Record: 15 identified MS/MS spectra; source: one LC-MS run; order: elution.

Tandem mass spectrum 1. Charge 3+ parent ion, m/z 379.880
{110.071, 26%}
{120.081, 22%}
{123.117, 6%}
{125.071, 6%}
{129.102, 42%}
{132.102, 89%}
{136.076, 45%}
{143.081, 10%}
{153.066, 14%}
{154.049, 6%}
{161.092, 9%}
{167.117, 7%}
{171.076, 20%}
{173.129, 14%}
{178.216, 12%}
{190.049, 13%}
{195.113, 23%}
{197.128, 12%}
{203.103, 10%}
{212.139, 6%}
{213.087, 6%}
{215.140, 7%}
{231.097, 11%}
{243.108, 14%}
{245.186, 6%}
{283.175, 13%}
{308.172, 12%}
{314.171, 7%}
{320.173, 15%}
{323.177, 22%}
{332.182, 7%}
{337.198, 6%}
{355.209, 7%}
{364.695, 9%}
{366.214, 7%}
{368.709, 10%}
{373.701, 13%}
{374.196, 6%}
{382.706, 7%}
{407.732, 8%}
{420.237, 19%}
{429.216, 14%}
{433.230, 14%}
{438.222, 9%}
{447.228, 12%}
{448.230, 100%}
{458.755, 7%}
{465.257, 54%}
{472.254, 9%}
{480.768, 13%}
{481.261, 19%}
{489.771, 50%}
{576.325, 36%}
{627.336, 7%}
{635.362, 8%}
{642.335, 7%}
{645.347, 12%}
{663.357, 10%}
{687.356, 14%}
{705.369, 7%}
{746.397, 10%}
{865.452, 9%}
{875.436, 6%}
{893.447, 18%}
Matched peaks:
ion	m/z
y1	132.102
y2	245.186
b2	320.173
b3	448.230
b4	576.325
b5	663.357
b5++	332.182
b6++	382.706
b7	893.447
b7++	447.228
b5-H2O	645.347
b5-H2O++	323.177
b6-H2O	746.397
b6-H2O++	373.701
b6-NH3++	374.196
b7-H2O	875.436
b7-H2O++	438.222
a3	420.237
a5	635.362
a7	865.452
int TE-CO	203.103
int TE-H2O	213.087
int TE	231.097
immonium Y	136.076
Peptide call: RYQKSTELL (99%)

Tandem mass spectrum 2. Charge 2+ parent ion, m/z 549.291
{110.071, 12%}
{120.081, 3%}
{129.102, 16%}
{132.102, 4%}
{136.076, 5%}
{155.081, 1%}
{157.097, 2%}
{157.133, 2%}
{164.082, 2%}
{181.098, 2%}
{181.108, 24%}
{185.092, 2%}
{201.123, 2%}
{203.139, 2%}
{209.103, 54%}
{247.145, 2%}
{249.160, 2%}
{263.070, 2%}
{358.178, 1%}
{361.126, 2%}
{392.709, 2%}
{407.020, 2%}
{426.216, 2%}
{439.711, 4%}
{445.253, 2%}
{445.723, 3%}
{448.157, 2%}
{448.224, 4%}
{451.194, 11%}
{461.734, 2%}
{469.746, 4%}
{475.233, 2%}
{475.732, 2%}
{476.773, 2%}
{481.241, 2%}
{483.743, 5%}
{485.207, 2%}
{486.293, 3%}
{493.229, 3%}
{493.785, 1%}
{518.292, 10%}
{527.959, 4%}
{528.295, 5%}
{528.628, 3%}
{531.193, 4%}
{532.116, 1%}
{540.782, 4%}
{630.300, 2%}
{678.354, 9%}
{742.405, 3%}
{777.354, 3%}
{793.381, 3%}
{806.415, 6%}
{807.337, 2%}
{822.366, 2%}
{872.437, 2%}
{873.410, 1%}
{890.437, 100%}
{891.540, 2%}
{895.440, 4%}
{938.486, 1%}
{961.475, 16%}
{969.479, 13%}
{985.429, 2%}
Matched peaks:
ion	m/z
y1	132.102
y2	203.139
y7	806.415
y8	969.479
b7	895.440
b7++	448.224
b8++	483.743
b7-NH3++	439.711
b8-NH3++	475.233
precursor-NH3++	540.782
immonium F	120.081
immonium Y	136.076
b8-NH3++ 13C	475.732
Peptide call: KYGRDFQAI (90%)
Another precursor seems to contribute: HAPDNFREL/2 at m/z 549.77, with b2 209.103, y5 678.354, y6 793.381, y7 890.437, y8 961.475

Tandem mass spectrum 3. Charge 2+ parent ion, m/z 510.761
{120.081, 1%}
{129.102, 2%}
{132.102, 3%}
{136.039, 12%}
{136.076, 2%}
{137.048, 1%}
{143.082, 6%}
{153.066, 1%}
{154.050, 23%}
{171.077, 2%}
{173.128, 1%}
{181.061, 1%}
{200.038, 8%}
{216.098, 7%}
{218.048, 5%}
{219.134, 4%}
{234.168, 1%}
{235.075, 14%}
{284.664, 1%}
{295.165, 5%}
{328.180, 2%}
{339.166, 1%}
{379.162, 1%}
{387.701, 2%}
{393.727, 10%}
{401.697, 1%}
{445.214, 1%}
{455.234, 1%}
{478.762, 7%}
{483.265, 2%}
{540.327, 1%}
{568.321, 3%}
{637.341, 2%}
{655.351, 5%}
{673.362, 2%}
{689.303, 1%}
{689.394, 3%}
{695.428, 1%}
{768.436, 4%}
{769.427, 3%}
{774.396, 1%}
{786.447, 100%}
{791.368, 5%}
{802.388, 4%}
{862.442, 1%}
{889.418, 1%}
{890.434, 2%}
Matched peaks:
ion	m/z
y1	132.102
y2	219.134
y6	689.394
y7	786.447
y7++	393.727
b2	235.075
b6	689.303
b7	802.388
b7++	401.697
b8	889.418
b8++	445.214
y7-H2O	768.436
y7-NH3	769.427
b2-CH4SO	171.077
a7	774.396
precursor-CH4SO++	478.762
int PSRN	455.234
int PSRNL	568.321
int PSRNLS	655.351
Peptide call: SM[Oxidation]PSRNLSL (99%)

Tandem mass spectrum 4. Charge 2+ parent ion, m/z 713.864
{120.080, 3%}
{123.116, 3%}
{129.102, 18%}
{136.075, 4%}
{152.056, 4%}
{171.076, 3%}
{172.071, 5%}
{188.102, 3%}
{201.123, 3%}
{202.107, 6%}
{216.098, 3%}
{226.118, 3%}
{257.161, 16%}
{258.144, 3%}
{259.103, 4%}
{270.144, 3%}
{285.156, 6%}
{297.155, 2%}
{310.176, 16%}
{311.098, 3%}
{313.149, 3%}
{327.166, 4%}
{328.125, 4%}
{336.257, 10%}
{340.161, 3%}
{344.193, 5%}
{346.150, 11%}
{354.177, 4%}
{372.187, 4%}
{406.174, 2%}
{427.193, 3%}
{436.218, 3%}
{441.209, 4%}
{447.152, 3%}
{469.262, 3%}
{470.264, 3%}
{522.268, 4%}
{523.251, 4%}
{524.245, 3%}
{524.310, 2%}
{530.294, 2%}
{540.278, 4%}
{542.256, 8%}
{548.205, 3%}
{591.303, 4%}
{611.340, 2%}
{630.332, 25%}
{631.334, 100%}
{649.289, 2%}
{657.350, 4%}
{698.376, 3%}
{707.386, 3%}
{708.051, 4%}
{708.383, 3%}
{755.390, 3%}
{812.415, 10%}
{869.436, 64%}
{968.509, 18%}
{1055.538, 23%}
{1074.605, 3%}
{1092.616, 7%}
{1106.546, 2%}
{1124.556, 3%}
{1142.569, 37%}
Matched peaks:
ion	m/z
y2	310.176
y4	524.310
y5	611.340
y6	698.376
y7	755.390
y8	812.415
y9	869.436
y10	968.509
y11	1055.538
y12	1142.569
b3	172.071
b4	285.156
b5	372.187
y12-H2O	1124.556
b5-H2O	354.177
b6-H2O	441.209
b7-H2O	540.278
a4	257.161
a5	344.193
int LS	201.123
int GLS	258.144
int GGGS	259.103
immonium Y	136.075
Peptide call: GGGLSSVGGGSSTIKY (99%)

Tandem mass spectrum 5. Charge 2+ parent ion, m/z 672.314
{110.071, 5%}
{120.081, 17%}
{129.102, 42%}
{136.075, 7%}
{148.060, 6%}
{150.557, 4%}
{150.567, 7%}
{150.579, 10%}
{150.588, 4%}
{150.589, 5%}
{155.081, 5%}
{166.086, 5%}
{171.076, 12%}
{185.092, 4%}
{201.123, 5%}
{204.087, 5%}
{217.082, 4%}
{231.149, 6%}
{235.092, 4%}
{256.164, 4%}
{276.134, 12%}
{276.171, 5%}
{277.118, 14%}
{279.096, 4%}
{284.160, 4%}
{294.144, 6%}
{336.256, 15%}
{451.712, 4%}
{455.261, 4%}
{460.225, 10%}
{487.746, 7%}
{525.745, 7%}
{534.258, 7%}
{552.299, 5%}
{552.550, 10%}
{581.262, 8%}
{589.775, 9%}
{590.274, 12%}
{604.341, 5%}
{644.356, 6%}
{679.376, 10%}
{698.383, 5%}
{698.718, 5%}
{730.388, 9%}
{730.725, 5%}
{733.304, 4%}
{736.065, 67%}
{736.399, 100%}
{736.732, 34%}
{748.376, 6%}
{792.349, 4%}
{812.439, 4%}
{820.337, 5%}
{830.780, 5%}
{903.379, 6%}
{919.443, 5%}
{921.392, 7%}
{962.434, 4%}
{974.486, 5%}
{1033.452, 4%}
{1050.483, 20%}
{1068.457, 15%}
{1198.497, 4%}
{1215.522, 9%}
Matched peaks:
ion	m/z
y1	166.086
y2	294.144
y6	733.304
y7	820.337
y8	921.392
y9	1068.457
y10	1215.522
b2	276.171
b6	748.376
b8	919.443
b8++	460.225
b9	1050.483
b9++	525.745
b10++	589.775
y2-H2O	276.134
y2-NH3	277.118
y8-H2O	903.379
y10-NH3	1198.497
b8-NH3++	451.712
b9-NH3	1033.452
b10-NH3++	581.262
immonium H	110.071
immonium F	120.081
b10++ 13C	590.274
Peptide call: KFFTSHNGMQF (99%)

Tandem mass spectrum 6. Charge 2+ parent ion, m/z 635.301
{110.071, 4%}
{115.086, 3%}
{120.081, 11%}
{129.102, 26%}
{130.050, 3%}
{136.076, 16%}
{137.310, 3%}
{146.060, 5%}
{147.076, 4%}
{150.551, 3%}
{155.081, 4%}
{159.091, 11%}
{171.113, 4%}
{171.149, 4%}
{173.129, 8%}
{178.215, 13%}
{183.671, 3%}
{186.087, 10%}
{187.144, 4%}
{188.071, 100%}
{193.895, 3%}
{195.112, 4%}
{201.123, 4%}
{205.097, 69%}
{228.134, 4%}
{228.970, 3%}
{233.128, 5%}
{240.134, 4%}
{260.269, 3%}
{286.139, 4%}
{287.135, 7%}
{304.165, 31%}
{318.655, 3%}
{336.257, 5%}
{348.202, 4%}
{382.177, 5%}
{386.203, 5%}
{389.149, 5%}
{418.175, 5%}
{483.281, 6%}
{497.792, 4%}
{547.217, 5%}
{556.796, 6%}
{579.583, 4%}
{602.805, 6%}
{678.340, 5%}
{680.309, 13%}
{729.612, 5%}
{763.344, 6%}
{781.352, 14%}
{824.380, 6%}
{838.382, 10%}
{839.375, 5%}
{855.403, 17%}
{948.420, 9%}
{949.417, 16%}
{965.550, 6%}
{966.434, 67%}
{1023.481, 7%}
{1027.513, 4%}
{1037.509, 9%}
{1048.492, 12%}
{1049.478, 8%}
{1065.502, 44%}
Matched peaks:
ion	m/z
y1	205.097
y2	304.165
b5	680.309
b6	781.352
b7	838.382
b8	966.434
b9	1065.502
b6-H2O	763.344
b6-H2O++	382.177
b8-H2O	948.420
a9	1037.509
int GQ	186.087
int QV	228.134
int TGQ	287.135
int TGQV	386.203
int QEM	389.149
int MTGQ	418.175
immonium Y	136.076
immonium W	159.091
Peptide call: KYQEMTGQVW (99%)

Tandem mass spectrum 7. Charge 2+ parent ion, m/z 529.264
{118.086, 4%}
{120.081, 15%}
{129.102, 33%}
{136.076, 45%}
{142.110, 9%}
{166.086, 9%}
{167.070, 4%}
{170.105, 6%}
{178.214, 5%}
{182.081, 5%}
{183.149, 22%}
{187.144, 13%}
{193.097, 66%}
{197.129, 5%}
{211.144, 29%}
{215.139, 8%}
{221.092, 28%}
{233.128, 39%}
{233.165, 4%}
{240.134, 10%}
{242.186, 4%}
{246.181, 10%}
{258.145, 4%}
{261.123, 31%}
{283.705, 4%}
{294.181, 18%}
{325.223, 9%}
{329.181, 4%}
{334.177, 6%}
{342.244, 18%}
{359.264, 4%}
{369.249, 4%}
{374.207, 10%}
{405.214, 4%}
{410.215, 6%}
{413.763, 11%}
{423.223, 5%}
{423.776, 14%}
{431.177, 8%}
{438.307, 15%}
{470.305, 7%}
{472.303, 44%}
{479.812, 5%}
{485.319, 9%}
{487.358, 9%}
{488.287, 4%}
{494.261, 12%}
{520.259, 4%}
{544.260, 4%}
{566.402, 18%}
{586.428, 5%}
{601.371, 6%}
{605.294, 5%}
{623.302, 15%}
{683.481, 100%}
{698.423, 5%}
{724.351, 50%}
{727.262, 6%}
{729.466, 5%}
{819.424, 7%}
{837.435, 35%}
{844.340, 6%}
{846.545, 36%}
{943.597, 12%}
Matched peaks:
ion	m/z
y1	166.086
y2	294.181
y3	423.223
y4	494.261
y5	623.302
y6	724.351
y7	837.435
b2	221.092
b3	334.177
y3-H2O	405.214
y5-H2O	605.294
y7-H2O	819.424
y7-H2O++	410.215
a2	193.097
precursor-H2O++	520.259
int AEK	329.181
int TEAE	431.177
immonium F	120.081
immonium Y	136.076
Peptide call: GYLTEAEKF (99%)
Another precursor seems to contribute: LPYPVKIKV/2 at m/z 528.84, with y1 118.086, b2 211.144, y2 246.181, y3 359.264, b3 374.207, y4 487.358, y5 586.428, y6 683.481, b6 698.423, y7 846.545, y8 943.597

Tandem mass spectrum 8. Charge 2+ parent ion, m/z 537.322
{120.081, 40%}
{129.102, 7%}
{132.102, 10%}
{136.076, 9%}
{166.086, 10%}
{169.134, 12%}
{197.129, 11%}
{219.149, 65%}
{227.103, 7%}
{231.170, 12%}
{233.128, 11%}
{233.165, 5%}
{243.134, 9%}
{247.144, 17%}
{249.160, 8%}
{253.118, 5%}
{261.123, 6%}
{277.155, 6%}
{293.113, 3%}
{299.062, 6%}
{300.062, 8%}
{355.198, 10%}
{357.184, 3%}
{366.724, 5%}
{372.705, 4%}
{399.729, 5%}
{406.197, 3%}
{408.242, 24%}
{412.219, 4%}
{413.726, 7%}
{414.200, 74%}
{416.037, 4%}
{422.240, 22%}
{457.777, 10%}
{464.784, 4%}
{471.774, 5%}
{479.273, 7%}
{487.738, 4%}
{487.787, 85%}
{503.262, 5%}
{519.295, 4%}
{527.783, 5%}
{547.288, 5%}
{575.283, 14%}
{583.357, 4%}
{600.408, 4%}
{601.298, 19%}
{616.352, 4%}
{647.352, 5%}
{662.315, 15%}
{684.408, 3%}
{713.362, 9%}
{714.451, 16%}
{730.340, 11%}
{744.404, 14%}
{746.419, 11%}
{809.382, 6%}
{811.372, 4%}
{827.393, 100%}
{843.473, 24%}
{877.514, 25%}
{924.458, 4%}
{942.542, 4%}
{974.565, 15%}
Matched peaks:
ion	m/z
y1	132.102
y2	231.170
y5	600.408
y6	714.451
y7	877.514
y8	974.565
y8++	487.787
b2	197.129
b7	843.473
b7++	422.240
b8	942.542
b8++	471.774
y8-NH3++	479.273
b7-NH3++	413.726
a2	169.134
int PYNK	503.262
int YNKL	519.295
int PYNKLQ	744.404
immonium Y	136.076
Peptide call: VPYNKLQVI (99%)

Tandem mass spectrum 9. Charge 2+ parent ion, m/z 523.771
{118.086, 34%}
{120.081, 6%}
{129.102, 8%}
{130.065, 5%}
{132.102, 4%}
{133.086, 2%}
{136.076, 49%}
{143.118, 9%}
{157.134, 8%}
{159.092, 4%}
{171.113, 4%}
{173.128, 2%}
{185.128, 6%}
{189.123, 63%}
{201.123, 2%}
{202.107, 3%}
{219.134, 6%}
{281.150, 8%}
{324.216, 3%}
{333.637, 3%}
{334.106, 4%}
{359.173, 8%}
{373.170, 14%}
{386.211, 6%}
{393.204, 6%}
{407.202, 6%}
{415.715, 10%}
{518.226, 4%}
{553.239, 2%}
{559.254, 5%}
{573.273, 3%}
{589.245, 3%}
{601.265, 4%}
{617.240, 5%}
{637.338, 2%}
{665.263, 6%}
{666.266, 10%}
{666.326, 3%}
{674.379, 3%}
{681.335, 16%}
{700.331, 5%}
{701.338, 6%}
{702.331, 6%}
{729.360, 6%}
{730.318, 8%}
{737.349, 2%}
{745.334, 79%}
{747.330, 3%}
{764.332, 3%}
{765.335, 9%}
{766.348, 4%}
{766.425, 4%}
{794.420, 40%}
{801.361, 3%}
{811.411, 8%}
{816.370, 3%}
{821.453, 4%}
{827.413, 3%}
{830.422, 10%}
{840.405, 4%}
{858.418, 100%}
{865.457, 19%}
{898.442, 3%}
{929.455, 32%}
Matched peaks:
ion	m/z
y1	118.086
y2	189.123
b5	559.254
b6	745.334
b6++	373.170
b7	858.418
b8	929.455
y2-H2O	171.113
b6-CH4SO	681.335
b7-CH4SO	794.420
b7-H2O	840.405
b8-CH4SO	865.457
a7	830.422
int IA-CO	157.134
int IA	185.128
int M[Oxidation]EG	334.106
int PM[Oxidation]EGW	617.240
int PM[Oxidation]EGWI	730.318
immonium W	159.092
Peptide call: KPM[Oxidation]EGWIAV (99%)

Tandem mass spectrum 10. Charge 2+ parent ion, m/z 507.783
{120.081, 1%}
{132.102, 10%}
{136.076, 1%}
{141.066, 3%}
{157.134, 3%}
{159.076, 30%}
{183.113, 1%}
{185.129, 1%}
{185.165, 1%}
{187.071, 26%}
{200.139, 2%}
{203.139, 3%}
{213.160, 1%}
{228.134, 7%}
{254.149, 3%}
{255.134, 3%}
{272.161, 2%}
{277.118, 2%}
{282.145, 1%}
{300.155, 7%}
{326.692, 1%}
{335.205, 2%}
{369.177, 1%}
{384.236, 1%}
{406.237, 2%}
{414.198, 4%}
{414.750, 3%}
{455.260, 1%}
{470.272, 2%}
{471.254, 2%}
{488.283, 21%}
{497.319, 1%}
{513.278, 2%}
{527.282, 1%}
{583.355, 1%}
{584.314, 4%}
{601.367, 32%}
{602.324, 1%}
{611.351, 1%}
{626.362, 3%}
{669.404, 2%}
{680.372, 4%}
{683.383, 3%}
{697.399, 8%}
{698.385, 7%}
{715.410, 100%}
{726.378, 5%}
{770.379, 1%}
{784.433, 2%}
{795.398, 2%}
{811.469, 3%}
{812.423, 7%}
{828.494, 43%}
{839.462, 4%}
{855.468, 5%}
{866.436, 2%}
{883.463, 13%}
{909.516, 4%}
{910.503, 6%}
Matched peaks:
ion	m/z
y1	132.102
y2	203.139
y4	488.283
y5	601.367
y6	715.410
y7	828.494
y7++	414.750
b2	187.071
b3	300.155
b4	414.198
b5	527.282
b6	683.383
b7	812.423
b8	883.463
y2-H2O	185.129
y4-H2O	470.272
y4-NH3	471.254
y5-H2O	583.355
y6-H2O	697.399
y6-NH3	698.385
y7-NH3	811.469
y7-NH3++	406.237
b3-H2O	282.145
b7-NH3	795.398
b8-NH3	866.436
a2	159.076
a3	272.161
a7	784.433
a8	855.468
int LN-CO	200.139
int LN	228.134
int NIR	384.236
int LNIR	497.319
int NIRE	513.278
Peptide call: DALNIREAI (99%)

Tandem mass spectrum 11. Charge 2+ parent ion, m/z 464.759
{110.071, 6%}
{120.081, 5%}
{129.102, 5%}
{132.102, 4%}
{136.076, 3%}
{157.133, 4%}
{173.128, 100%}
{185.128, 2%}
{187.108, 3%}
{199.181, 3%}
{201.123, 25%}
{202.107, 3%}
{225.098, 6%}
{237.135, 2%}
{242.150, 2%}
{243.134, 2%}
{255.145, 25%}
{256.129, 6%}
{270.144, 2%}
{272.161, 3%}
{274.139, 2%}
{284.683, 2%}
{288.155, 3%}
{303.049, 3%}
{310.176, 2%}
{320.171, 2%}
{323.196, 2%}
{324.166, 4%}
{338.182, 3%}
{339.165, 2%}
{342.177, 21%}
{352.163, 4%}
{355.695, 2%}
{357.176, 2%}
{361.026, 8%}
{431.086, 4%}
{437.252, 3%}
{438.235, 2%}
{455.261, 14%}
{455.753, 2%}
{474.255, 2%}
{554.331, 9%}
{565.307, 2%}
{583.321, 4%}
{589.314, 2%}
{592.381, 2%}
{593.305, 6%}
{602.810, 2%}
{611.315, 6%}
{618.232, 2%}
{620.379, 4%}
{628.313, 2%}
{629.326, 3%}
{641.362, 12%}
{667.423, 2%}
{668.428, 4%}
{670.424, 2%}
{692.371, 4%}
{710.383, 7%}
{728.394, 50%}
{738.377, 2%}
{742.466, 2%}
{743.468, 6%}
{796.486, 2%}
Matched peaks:
ion	m/z
y2	255.145
y3	342.177
y4	455.261
y5	554.331
y6	641.362
y7	728.394
b2	201.123
b3	288.155
b5	474.255
y2-H2O	237.135
y3-H2O	324.166
y4-H2O	437.252
y7-H2O	710.383
y7-H2O++	355.695
b3-H2O	270.144
b4-H2O	357.176
a2	173.128
precursor-H2O++	455.753
int SV	187.108
int SH	225.098
int SSV-H2O	256.129
int SSV	274.139
int LSH-H2O	320.171
int LSH	338.182
immonium H	110.071
Peptide call: SLSSVLSHV (99%)

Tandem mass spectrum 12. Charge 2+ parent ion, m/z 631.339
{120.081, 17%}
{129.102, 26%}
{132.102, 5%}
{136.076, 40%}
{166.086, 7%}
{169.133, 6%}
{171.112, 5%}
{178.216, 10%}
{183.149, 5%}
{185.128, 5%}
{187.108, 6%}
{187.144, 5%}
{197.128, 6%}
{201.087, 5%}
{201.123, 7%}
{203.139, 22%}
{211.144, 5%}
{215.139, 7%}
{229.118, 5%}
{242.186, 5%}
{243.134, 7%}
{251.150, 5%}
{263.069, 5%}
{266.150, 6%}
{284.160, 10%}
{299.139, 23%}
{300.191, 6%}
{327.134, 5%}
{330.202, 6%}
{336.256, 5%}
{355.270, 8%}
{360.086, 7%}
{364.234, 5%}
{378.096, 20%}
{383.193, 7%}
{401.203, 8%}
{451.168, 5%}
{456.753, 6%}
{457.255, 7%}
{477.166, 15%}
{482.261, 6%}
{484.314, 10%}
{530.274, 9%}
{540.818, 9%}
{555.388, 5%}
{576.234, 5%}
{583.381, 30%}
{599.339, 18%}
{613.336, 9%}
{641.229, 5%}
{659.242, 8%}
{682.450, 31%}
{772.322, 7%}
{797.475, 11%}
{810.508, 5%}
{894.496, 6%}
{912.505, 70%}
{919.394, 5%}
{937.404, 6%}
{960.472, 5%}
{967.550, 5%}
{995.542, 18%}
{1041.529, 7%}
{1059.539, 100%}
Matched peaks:
ion	m/z
y2	203.139
b2	242.186
b3	355.270
b4	484.314
b5	583.381
b6	682.450
b7	797.475
b8	912.505
b8++	456.753
b9	1059.539
b9++	530.274
y2-H2O	185.128
y4-CH4SO	401.203
b8-H2O	894.496
b9-CH4SO	995.542
b9-H2O	1041.529
a5	555.388
precursor-CH4SO++	599.339
int EV-CO	201.123
int LE-CO	215.139
int EV	229.118
int LE	243.134
int DM[Oxidation]	263.069
int DDM[Oxidation]	378.096
int VDDM[Oxidation]	477.166
Peptide call: KLLEVVDDM[Oxidation]LA (99%)

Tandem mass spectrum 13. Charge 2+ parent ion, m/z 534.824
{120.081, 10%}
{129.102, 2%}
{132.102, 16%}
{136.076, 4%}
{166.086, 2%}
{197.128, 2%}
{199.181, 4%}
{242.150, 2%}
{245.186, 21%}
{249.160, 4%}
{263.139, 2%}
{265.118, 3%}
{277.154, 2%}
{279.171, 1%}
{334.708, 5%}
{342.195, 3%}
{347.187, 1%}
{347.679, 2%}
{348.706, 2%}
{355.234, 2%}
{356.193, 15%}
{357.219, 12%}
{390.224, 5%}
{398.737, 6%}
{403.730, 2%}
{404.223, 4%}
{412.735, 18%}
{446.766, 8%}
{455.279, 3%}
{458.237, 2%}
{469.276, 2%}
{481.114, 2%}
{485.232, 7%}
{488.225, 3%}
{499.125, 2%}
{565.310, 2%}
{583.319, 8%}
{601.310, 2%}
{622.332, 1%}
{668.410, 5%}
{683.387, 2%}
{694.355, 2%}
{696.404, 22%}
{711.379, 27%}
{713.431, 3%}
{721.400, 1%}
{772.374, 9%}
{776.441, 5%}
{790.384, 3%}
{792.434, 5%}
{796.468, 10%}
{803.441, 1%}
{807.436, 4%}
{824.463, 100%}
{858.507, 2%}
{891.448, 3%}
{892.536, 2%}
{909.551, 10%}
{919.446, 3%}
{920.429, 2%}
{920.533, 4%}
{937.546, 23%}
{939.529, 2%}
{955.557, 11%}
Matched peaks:
ion	m/z
y1	132.102
y2	245.186
y7	858.507
y8	955.557
b5	583.319
b6	696.404
b6++	348.706
b7	824.463
b7++	412.735
b8	937.546
b8++	469.276
y3-H2O	355.234
b5-H2O	565.310
b7-NH3	807.436
b7-H2O++	403.730
b7-NH3++	404.223
a6	668.410
a7	796.468
a8	909.551
int LQ	242.150
int PRESLQ	711.379
Peptide call: IPRESLQLI (99%)

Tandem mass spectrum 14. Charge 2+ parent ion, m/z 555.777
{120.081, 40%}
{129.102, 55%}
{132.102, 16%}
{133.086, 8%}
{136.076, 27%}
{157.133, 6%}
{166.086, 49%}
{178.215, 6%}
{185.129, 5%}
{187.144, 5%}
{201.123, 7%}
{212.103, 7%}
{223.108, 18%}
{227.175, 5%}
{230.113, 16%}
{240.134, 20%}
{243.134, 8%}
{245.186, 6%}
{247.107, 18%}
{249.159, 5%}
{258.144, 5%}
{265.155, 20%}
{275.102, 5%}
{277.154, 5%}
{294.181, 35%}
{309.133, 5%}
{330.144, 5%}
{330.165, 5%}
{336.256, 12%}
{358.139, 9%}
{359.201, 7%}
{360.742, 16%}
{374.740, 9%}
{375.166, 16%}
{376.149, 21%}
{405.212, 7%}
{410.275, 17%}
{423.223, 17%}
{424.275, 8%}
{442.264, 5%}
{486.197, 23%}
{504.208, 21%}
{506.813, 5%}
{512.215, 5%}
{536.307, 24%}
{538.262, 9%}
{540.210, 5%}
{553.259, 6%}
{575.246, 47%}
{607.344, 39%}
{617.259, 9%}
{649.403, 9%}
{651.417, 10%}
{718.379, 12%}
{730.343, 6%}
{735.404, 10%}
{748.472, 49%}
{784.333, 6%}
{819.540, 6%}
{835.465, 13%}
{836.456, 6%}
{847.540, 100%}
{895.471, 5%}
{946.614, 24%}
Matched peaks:
ion	m/z
y1	166.086
y2	294.181
y3	423.223
y4	536.307
y5	607.344
y6	735.404
y7	836.456
b2	275.102
b3	376.149
b4	504.208
b5	575.246
y2-NH3	277.154
y3-H2O	405.212
y6-NH3	718.379
y6-H2O++	359.201
b3-H2O	358.139
b4-H2O	486.197
a2	247.107
int AL-CO	157.133
int AL	185.129
int TQ-H2O	212.103
int TQ	230.113
int EK-H2O	240.134
int LE	243.134
int EK	258.144
int ALEK	442.264
immonium F	120.081
immonium Y	136.076
Peptide call: [Gln->pyro-Glu]-QYTQALEKF (99%)

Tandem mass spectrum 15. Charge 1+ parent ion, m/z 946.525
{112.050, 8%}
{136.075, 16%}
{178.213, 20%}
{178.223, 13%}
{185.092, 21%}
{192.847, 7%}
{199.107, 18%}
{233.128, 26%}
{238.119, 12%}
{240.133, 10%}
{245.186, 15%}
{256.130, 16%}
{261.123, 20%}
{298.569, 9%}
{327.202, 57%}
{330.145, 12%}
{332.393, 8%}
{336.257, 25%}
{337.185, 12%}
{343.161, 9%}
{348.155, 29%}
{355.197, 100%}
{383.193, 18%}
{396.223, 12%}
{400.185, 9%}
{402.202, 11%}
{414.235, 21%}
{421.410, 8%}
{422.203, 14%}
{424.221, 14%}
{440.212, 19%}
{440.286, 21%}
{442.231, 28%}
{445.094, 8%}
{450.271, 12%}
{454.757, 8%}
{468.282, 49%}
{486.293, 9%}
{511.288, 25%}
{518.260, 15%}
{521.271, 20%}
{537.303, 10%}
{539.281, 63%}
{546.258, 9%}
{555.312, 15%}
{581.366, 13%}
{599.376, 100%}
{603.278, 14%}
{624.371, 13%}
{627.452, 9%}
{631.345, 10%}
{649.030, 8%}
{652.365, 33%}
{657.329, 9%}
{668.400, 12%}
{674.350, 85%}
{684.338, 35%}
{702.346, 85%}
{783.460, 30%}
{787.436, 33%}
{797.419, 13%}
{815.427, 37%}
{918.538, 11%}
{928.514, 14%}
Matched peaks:
ion	m/z
y2	245.186
y6	599.376
y8	783.460
b2	261.123
b3	348.155
b5	546.258
b6	603.278
b7	702.346
b8	815.427
y6-H2O	581.366
y7-H2O	668.400
b7-H2O	684.338
b8-H2O	797.419
a2	233.128
a5	518.260
a7	674.350
a8	787.436
precursor-H2O	928.514
int PTG-H2O	238.119
int PTG	256.130
int SPTG	343.161
int PTGV	355.197
int PSPT	383.193
int PSPTG	440.212
int PTGVL	468.282
int PSPTGV	539.281
immonium Y	136.075
Peptide call: YPSPTGVLI (99%)

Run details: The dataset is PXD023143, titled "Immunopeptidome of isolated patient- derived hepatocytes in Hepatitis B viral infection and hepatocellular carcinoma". This one is from Homo sapiens. Sample details: extract: HLA-I bound peptides (immunoprecipitation). Protease treatment was omitted before the peptides were measured. Acquisition: HCD on Orbitrap Fusion Lumos.